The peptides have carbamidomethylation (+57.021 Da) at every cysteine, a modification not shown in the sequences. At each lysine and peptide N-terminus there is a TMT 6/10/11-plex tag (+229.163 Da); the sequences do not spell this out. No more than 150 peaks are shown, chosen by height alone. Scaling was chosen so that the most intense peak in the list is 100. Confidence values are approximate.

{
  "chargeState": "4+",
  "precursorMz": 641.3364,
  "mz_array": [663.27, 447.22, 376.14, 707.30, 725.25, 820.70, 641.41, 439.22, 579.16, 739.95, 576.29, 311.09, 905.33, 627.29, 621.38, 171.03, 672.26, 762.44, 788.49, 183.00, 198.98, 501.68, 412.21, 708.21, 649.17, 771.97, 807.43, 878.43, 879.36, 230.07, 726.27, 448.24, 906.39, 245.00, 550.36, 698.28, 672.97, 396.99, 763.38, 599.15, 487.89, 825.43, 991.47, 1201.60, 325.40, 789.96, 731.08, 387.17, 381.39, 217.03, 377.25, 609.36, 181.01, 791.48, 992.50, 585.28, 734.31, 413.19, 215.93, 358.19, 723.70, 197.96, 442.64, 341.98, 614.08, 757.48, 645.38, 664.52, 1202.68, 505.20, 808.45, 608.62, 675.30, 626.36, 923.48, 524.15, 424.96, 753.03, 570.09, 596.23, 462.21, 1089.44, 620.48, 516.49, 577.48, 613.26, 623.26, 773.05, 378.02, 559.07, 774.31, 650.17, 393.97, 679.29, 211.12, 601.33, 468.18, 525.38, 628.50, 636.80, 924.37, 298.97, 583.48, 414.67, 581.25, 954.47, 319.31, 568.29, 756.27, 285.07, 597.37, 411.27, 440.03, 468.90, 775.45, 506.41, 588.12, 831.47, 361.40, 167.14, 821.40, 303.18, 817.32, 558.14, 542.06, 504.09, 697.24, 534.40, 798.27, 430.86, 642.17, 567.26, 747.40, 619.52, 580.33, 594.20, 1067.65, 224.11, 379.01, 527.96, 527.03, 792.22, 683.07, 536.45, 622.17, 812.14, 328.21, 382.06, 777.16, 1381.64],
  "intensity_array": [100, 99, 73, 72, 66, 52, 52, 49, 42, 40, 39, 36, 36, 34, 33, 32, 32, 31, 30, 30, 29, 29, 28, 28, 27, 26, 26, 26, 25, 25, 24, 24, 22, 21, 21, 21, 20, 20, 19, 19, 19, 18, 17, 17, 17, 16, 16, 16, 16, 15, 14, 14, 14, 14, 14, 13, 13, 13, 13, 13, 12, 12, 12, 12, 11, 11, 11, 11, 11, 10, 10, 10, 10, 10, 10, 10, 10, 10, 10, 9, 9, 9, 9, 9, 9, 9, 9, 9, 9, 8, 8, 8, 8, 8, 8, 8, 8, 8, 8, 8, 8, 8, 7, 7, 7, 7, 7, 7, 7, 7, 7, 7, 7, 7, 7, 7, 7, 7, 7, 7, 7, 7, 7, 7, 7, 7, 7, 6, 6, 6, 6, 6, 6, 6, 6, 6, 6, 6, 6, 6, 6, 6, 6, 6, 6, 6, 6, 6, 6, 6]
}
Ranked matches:
1. S[Phospho]LSQPTPPPM[Oxidation]PILSQSEAK (confidence 90%)
2. SLS[Phospho]QPTPPPM[Oxidation]PILSQSEAK (confidence 5%)
The site of the modification is ambiguous.
Modified residues: phosphorylation on S1 and oxidation on M10 | Elemental formula: C104[13C]8H187N24[15N]2O37PS | Calculated mass: 2561.3218 Da | Matched intensity: 40% | Cleavages seen: 12 of 18 | From protein: Microtubule-actin cross-linking factor 1, isoforms 6/7 (MACF1, O94854) | Precursor neutral mass: 2561.316 Da | Stretches of unproven order: S1-Q4, P5-T6, P11-I12
Ions assigned (first sequence): 376.14 = y1, 447.22 = y2, 224.11 = y2^2+, 576.29 = y3, 663.27 = y4, 791.48 = y5, 878.43 = y6, 991.47 = y7, 1201.60 = y9, 601.33 = y9^2+, 675.30 = y10^2+, 771.97 = y12^2+, 820.70 = y13^2+, 725.25 = b4, 358.19 = y1-18, 774.31 = y5-17, 412.21 = b2-98, 579.16 = b3-18, 627.29 = b4-98, 707.30 = b4-18, 825.43 = b6-98, 905.33 = b6-18, 672.26 = b10-18^2+, 697.24 = a4, 1089.44 = a8, 377.25 = y1 M+1, 448.24 = y2 M+1, 577.48 = y3 M+1, 580.33 = b3-18 M+1, 726.27 = b4 M+1, 906.39 = b6-18 M+1, 992.50 = y7 M+1, 1202.68 = y9 M+1

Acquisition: Species of origin: Homo sapiens. Sample conditions: material: liver biopsy; clinical group: chronic hepatitis C virus infection; treatment: before and after direct-acting antiviral therapy mixed in TMT plex. Measured on Orbitrap Fusion. Fragments were measured at unit resolution, so match them within 0.5 m/z.